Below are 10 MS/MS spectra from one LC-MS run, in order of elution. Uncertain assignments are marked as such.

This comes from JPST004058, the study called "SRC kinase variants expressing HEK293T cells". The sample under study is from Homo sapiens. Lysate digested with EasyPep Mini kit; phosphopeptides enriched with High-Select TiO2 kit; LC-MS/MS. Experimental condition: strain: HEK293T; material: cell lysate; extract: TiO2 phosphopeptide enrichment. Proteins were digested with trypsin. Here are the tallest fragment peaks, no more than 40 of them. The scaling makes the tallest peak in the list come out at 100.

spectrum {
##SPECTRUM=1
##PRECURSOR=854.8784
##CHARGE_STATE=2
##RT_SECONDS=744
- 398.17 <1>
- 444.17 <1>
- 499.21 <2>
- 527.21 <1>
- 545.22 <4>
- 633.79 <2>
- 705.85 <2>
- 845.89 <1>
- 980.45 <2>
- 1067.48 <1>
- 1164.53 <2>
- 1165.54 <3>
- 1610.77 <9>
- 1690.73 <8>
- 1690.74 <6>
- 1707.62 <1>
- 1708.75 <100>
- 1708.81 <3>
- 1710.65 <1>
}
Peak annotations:
- b5, 444.17
- b6-H2O, 527.21
- b6, 545.22
- y14-H3PO4++, 705.85
- prec-H2O++, 845.89
- y8, 980.45
- y9, 1067.48
- y10, 1164.53
- y10 13C, 1165.54
- prec, 1708.75
Best hit: AEDGATPSPSNET[Phospho]PKK, probability 65%; else AEDGATPSPS[Phospho]NETPKK, probability 20%; else something unlisted, probability 15%
Positional isomers that this scan does not fully resolve.

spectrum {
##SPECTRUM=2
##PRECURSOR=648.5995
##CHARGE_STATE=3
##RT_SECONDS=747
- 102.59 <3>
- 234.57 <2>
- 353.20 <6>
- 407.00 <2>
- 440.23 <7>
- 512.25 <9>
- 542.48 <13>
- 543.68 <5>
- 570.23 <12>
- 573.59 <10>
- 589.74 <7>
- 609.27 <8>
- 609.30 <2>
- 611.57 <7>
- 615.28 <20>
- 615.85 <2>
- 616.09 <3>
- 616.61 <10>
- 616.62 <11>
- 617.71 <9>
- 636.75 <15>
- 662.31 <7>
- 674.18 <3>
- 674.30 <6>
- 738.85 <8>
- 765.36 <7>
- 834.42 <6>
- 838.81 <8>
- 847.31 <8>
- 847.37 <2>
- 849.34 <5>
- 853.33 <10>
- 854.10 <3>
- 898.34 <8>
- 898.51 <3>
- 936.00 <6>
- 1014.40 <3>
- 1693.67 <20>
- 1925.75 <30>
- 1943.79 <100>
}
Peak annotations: none
Best hit: no confident match

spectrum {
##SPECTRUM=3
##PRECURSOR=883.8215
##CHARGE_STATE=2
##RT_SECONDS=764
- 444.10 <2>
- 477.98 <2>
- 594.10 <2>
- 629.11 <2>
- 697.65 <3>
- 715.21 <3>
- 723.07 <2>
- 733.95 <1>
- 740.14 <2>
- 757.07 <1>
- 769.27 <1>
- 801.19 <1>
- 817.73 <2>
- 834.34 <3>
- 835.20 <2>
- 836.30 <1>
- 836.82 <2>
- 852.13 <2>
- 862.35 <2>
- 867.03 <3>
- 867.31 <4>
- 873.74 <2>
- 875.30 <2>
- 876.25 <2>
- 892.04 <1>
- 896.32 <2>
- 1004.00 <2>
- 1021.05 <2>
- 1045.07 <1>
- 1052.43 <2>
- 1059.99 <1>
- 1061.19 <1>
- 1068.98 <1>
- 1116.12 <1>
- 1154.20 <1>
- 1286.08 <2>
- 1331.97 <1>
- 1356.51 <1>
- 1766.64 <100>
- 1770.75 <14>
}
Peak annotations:
- b6, 715.21
- prec-NH3++, 875.30
- y7, 896.32
- y8, 1052.43
- prec, 1766.64
Best hit: NQGGY[Phospho]DRY[Phospho]SGGNYR, probability 30%; else NQGGY[Phospho]DRYSGGNY[Phospho]R, probability 20%; else NQGGY[Phospho]DRYS[Phospho]GGNYR, probability 10%; else something unlisted, probability 40%
Positional isomers that this scan does not fully resolve.

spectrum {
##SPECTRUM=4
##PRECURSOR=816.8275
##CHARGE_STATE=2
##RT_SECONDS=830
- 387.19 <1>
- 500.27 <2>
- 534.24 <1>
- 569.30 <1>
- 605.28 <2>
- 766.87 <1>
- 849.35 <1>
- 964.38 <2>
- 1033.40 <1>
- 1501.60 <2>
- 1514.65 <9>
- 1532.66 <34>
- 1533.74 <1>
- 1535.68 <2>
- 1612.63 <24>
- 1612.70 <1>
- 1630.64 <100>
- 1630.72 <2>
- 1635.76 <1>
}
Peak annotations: none
Best hit: unidentified

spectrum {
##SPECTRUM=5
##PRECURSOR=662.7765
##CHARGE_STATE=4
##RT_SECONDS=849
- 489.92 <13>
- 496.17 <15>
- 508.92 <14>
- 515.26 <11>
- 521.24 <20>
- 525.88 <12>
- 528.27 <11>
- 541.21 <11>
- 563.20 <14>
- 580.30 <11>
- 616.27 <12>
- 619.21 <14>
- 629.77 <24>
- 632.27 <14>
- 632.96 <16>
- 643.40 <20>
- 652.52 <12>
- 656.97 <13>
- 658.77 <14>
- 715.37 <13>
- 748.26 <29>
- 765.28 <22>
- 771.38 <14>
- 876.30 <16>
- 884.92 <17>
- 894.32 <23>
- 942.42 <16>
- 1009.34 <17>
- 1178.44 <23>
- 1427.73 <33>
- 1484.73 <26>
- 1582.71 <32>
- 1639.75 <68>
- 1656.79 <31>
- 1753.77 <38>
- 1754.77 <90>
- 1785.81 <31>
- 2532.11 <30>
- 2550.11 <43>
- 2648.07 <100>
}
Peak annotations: none
Best hit: no reliable match

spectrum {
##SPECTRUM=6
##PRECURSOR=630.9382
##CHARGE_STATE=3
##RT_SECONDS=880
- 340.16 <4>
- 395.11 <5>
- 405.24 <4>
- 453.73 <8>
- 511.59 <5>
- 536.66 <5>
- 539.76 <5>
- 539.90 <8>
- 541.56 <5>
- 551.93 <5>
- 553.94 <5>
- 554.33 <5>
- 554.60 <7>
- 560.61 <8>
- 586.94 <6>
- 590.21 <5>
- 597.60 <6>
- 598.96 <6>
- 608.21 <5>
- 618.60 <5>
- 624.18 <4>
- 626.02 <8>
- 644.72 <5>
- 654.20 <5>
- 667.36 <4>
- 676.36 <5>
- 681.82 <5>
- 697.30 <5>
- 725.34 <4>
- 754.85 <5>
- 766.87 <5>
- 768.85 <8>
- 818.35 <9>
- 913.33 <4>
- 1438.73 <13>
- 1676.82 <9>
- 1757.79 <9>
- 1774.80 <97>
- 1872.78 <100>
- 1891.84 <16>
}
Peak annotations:
- y7++, 453.73
- y9++, 539.76
- y12-H3PO4++, 681.82
- b13-H3PO4++, 697.30
- y13-H3PO4++, 725.34
- y14-H3PO4++, 768.85
Best hit: QQSSS[Phospho]SKGDS[Phospho]PELKPR, probability 50%; else QQSSSS[Phospho]KGDS[Phospho]PELKPR, probability 35%; else QQSS[Phospho]SSKGDS[Phospho]PELKPR, probability 5%
Positional isomers that this scan does not fully resolve.

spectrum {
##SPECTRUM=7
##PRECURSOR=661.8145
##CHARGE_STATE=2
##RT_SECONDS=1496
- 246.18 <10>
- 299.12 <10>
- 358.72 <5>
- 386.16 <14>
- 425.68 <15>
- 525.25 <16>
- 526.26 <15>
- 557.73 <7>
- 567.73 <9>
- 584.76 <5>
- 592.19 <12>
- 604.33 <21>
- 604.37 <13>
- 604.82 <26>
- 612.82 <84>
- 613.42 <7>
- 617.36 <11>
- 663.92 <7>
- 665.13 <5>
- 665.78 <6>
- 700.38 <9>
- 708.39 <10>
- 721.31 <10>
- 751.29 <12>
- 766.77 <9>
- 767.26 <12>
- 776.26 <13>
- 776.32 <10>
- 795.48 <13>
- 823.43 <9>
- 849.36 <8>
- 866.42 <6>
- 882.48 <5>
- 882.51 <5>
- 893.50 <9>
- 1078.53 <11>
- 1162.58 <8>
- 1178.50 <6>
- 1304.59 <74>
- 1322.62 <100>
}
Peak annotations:
- y2, 246.18
- y9++, 525.25
- prec-H3PO4++, 612.82
- y7, 795.48
- y8, 882.51
- b10-H3PO4, 1078.53
- y10, 1162.58
- prec, 1322.62
Best hit: C[Carbamidomethyl]LS[Phospho]SEHAVIVK, probability 75%; else C[Carbamidomethyl]LSS[Phospho]EHAVIVK, probability 15%
Positional isomers that this scan does not fully resolve.

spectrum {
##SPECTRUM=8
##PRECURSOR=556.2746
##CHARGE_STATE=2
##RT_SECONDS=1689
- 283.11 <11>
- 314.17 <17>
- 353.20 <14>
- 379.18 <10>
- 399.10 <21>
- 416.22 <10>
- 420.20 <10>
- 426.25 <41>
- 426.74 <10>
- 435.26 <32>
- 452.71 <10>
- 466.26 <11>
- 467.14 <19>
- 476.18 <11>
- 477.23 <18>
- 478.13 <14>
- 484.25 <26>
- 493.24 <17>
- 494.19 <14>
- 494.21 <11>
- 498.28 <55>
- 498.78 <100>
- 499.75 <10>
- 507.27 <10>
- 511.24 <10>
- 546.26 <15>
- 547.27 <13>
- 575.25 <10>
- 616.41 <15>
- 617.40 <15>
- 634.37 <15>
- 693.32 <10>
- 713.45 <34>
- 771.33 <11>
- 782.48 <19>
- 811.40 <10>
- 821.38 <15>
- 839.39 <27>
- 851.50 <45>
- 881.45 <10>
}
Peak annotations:
- b4, 399.10
- y9-H3PO4++, 435.26
- b5-H2O, 478.13
- y9++, 484.25
- b6-H3PO4, 511.24
- prec-H2O++, 547.27
- y6, 616.41
- y7, 713.45
- y8-H3PO4, 782.48
Best hit: SGSS[Phospho]PLGVVTK, probability 90%; else SGS[Phospho]SPLGVVTK, probability 5%
Positional isomers that this scan does not fully resolve.

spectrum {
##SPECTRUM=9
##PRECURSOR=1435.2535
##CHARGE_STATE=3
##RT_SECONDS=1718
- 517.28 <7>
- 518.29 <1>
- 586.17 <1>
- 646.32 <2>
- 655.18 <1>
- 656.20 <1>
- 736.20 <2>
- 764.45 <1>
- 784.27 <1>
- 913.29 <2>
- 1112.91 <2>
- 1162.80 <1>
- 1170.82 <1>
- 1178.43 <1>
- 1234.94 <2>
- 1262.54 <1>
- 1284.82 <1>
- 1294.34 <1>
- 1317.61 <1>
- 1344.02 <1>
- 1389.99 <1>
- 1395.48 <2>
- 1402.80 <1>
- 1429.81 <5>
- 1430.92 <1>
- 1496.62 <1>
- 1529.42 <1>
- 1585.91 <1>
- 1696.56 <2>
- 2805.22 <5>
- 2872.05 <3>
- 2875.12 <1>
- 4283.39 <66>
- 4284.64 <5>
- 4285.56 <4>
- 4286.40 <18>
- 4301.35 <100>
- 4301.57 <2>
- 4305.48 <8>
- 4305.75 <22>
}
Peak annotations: none
Best hit: no confident match

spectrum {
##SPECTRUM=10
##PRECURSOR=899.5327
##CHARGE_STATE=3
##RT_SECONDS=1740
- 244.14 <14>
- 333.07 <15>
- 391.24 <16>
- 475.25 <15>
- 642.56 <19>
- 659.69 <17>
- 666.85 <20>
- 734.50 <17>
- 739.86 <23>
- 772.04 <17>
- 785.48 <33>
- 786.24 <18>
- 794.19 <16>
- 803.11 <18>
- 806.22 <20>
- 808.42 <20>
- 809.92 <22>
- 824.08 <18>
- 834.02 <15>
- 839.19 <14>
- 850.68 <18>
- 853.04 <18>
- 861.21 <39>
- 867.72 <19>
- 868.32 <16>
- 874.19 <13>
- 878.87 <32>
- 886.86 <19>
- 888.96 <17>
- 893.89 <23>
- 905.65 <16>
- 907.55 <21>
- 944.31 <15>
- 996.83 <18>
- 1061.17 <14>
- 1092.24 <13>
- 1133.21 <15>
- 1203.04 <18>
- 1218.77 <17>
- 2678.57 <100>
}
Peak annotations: none
Best hit: not identified